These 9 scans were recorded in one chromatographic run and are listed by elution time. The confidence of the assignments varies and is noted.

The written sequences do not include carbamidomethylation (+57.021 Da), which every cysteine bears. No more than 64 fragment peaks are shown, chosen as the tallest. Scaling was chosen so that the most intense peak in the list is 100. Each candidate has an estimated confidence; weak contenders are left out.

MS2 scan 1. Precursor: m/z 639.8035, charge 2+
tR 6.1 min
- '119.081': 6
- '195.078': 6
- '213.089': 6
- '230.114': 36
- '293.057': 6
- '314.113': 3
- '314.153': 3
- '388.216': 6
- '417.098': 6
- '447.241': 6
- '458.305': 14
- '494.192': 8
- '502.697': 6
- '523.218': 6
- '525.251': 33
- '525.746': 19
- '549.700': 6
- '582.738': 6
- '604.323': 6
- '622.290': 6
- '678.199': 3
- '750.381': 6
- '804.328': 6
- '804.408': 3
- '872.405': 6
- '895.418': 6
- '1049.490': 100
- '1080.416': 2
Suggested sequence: TQPGNYETPGSK [60%]; something else [40%]
Assignments: 213.089 is b2-NH3, 230.114 is b2, 388.216 is y4, 525.251 is y10^2, 895.418 is y8, 1049.490 is y10

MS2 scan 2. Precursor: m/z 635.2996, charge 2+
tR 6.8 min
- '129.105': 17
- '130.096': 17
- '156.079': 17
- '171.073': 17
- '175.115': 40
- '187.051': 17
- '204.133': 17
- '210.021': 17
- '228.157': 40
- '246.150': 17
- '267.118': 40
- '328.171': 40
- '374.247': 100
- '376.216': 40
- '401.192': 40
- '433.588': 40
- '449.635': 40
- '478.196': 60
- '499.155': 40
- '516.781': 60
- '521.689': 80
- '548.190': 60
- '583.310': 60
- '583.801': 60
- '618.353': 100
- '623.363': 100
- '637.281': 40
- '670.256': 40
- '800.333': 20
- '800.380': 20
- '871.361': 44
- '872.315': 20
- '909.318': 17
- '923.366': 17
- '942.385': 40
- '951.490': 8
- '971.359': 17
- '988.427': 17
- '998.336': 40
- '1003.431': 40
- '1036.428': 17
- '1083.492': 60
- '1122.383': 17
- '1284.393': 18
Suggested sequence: unidentified

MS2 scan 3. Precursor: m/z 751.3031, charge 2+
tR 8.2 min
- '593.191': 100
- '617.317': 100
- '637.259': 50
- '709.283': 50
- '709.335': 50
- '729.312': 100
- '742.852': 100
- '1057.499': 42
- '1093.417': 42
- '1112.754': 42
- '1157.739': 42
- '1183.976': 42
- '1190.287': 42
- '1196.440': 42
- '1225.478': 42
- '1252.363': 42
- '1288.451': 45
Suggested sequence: no peptide assigned

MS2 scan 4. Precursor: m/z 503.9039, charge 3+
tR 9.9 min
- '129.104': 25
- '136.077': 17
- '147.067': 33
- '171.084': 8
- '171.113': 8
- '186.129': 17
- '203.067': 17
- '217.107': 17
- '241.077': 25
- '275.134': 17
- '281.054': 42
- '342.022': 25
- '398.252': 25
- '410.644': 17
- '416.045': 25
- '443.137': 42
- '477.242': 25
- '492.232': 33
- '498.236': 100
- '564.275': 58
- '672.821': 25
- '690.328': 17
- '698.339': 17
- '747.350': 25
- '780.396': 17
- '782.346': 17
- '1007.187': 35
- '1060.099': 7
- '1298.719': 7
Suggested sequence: unknown

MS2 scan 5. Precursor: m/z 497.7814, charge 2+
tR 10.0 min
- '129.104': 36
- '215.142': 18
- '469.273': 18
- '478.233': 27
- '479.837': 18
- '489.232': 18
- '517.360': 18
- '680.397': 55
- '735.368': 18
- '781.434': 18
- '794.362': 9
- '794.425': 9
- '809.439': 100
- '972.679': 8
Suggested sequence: GKEYGSILK [95%]
Theoretical neutral mass: 993.5495 Da | Precursor mass error: -1.3 ppm | Matched intensity: 68%
Assignments: 129.104 is y1-H2O, 469.273 is y8^2, 478.233 is b4, 680.397 is y6, 735.368 is b7, 809.439 is y7

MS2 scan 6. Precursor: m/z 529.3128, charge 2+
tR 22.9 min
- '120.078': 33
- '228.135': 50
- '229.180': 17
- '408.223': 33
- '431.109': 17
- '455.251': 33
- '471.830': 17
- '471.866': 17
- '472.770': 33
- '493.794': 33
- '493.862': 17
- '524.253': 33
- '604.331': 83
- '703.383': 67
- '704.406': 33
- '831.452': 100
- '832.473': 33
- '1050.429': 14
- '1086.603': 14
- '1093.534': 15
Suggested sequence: LLQVLMNAR [90%]
Theoretical neutral mass: 1056.6114 Da | Precursor mass error: -0.3 ppm | Matched intensity: 48%
Assignments: 228.135 is int(QV), 472.770 is y8^2, 604.331 is y5, 703.383 is y6, 831.452 is y7

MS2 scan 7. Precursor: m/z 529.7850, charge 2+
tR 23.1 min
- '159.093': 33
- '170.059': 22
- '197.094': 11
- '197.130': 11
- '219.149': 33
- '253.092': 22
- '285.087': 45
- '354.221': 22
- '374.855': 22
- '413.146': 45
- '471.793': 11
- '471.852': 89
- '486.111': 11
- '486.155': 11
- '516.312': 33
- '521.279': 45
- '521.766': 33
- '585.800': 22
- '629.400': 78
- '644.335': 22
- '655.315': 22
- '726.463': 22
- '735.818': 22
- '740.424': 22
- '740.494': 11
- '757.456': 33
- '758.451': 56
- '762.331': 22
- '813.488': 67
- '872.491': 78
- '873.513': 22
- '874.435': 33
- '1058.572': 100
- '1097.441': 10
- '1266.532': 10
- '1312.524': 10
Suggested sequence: WDQLEVLR [95%]
Theoretical neutral mass: 1057.5556 Da | Precursor mass error: -0.2 ppm | Matched intensity: 32%
Assignments: 159.093 is immonium W, 413.146 is b3-NH3, 516.312 is y4, 521.279 is p-NH3^2, 629.400 is y5, 740.424 is y6-NH3, 757.456 is y6, 872.491 is y7

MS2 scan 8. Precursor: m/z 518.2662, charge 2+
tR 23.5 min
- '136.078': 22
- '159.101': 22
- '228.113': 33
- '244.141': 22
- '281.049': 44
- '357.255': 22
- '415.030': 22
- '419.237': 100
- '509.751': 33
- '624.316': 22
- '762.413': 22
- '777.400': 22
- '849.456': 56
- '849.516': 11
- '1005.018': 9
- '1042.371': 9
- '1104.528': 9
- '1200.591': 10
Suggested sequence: WSETLPFR [75%]; something else [25%]
Assignments: 419.237 is y3, 509.751 is p-NH3^2, 762.413 is y6, 849.456 is y7

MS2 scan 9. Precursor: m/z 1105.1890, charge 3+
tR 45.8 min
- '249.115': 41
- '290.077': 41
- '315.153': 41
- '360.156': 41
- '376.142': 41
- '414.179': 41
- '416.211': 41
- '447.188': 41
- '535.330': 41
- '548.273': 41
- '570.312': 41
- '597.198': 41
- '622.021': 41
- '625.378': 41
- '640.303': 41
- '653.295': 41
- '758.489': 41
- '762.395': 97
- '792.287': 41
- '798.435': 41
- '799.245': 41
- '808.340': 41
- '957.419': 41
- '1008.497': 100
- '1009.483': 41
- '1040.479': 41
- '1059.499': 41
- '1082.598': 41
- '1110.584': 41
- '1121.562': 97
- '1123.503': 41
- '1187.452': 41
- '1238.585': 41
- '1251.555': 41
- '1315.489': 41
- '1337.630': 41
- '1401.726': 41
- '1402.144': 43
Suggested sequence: EFFGPLLTAYVYPDAEYSEIMDTIDQGTK [60%]; something else [40%]
Assignments: 548.273 is y5, 1121.562 is y10, 1337.630 is y12, 1401.726 is b12

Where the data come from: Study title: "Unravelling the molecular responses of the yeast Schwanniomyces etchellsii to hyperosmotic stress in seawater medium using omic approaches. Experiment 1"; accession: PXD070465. Conditions of this sample: organism: Schwanniomyces etchellsii; strain: CECT 11406; material: yeast cells. Proteins were digested with trypsin. Which instrument? TripleTOF 6600+.